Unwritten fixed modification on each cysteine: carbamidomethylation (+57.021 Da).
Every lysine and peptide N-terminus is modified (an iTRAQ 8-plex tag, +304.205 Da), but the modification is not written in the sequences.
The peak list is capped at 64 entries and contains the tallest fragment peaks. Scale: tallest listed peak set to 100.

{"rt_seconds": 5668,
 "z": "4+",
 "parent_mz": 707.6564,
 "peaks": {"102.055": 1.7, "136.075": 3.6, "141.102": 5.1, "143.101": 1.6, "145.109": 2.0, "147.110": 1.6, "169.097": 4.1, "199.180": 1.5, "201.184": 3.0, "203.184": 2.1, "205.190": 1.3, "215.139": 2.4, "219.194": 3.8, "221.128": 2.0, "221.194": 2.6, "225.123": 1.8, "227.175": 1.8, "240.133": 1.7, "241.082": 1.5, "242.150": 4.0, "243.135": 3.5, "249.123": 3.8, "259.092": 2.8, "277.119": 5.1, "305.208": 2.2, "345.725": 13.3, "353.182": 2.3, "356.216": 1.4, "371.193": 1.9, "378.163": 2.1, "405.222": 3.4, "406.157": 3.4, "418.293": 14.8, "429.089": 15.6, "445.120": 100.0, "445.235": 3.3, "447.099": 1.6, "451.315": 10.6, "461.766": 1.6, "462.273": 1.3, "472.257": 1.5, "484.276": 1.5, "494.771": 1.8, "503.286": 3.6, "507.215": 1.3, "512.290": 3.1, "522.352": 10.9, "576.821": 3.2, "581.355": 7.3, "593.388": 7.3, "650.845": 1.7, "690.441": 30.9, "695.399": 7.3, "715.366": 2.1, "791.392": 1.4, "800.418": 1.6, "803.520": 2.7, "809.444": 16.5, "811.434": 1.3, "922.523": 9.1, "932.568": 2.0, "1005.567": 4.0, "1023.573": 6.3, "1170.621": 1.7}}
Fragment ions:
* 451.315 = y1
* 522.352 = y2
* 593.388 = y3
* 690.441 = y4
* 345.725 = y4++
* 803.520 = y5
* 932.568 = y6
* 418.293 = b1
* 581.355 = b2
* 695.399 = b3
* 809.444 = b4
* 922.523 = b5
* 1023.573 = b6
* 1005.567 = b6-H2O
* 240.133 = int. PAA
* 242.150 = int. LGA
* 356.216 = int. LLE
* 371.193 = int. ELGA
* 378.163 = int. TFE
* 406.157 = int. FEE
* 102.055 = immonium E
* 136.075 = immonium Y
* 305.208 = intact tag
Suggested sequence: LYNNITFEELGALLEIPAAK [99%]
Formula: C117[13C]14H211N29[15N]2O37
Backbone bonds with an ion: 12 of 19
Order not shown by the fragments: F7-L14

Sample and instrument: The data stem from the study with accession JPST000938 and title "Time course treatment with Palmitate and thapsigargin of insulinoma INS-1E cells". The sample analysed here came from Rattus rattus. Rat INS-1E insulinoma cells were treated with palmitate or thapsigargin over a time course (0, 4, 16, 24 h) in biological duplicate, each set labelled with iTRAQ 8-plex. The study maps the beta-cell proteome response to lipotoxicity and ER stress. Experimental condition: material: INS-1E insulinoma cells; strain: INS-1E. Proteolytic enzyme: trypsin. Measured on LTQ Orbitrap Velos (HCD).